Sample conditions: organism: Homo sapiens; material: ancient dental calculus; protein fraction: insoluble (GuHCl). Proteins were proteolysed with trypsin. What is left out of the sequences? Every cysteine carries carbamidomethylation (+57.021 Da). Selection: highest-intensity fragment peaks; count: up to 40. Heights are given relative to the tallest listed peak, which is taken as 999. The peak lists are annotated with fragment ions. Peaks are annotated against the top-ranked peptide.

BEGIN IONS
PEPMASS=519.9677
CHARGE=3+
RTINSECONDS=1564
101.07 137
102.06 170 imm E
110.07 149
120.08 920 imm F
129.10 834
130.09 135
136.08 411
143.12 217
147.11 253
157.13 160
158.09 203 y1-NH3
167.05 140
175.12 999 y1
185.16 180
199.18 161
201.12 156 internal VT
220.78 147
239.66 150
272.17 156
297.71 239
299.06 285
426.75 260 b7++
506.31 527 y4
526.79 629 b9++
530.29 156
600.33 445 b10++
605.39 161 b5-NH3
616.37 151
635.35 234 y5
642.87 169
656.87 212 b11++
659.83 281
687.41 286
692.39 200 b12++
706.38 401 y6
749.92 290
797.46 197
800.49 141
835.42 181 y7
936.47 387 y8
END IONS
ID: RRPIVTEAEFLAR - near certain
Modified residues: none
Chemical formula: C69H116N22O19
Monoisotopic mass: 1556.8787 Da
Error: +1.6 ppm
Matched intensity: 53%
Bonds covered: 8 of 12
Precursor neutral mass: 1556.881 Da